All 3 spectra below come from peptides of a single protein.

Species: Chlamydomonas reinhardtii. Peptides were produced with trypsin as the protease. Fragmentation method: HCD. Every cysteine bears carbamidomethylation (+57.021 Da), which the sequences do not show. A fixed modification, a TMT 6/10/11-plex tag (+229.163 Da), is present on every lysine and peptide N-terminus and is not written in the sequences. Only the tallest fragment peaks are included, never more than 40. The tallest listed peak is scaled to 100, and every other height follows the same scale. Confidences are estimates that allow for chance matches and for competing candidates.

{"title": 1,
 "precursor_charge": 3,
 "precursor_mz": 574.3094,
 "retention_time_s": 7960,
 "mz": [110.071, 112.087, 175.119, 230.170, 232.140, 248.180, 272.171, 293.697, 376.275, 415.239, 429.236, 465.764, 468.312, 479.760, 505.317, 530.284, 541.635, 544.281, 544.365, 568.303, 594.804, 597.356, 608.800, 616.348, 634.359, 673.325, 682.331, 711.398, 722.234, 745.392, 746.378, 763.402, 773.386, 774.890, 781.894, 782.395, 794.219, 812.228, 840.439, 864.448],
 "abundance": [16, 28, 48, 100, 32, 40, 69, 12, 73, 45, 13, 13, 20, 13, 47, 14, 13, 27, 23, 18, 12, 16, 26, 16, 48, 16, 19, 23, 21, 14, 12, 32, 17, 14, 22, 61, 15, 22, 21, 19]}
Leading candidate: VRENETEEEK
Certainty: 99%
Not ruled out: none close
Fragment matches: y1 376.275, y2 505.317, y3 634.359, y4 763.402, y5 864.448, b5^2 429.236, b6^2 479.760, b7^2 544.281, b8^2 608.800, b9^2 673.325, y3-18 616.348, y4-18 745.392, y4-17 746.378, b2-17 468.312, b3-17 597.356, b4-17 711.398, b5-17 840.439, p-18^3 568.303, immonium R-17 112.087, tag ion 230.170

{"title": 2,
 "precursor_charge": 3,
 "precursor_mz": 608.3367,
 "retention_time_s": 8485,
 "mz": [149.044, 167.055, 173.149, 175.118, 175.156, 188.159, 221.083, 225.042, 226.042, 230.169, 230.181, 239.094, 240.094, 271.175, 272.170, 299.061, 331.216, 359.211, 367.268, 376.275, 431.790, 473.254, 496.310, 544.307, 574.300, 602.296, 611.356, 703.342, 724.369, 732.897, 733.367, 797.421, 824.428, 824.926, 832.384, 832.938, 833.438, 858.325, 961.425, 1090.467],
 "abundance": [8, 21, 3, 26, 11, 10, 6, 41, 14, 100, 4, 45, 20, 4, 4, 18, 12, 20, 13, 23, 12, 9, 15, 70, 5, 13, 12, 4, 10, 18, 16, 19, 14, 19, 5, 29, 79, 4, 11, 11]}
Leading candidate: ENETEEEKK
Certainty: 99%
Not ruled out: none close
Fragment matches: y1 376.275, y2^2 367.268, y3^2 431.790, y4^2 496.310, y6^2 611.356, y8^2 732.897, b1 359.211, b2 473.254, b3 602.296, b4 703.342, b5 832.384, b6 961.425, b7 1090.467, b8^2 724.369, a1 331.216, a3 574.300, tag ion 230.169

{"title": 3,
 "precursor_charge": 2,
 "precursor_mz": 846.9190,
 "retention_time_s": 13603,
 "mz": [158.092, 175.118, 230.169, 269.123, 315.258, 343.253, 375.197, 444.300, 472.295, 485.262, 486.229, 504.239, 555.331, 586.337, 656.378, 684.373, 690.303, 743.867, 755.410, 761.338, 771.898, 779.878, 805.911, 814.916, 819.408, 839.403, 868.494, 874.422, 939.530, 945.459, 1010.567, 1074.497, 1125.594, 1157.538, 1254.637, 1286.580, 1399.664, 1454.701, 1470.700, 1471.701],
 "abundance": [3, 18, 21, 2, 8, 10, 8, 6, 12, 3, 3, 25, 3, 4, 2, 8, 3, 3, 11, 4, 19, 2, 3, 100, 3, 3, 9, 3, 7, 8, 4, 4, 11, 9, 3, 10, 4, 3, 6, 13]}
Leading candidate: LEM(+15.99)EALAADEAER
Certainty: 99%
Not ruled out: none close
Fragment matches: y1 175.118, y3 375.197, y4 504.239, y6 690.303, y7 761.338, y8 874.422, y9 945.459, y10 1074.497, b1 343.253, b2 472.295, b5 819.408, y1-17 158.092, y4-18 486.229, y11-64 1157.538, y12-64 1286.580, b3-64 555.331, b4-64 684.373, b5-64 755.410, b6-64 868.494, b7-64 939.530, b8-64 1010.567, b9-64 1125.594, b10-64 1254.637, a1 315.258, a2 444.300, p-64^2 814.916, tag ion 230.169

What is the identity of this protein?
Dynein regulatory complex subunit 2 (DRC2, A8JB22).

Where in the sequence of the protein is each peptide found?
VRENETEEEK (14-23), ENETEEEKK (16-24), LEMEALAADEAER (27-39).

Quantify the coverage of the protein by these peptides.
In residues: 24 of 573, or 4%.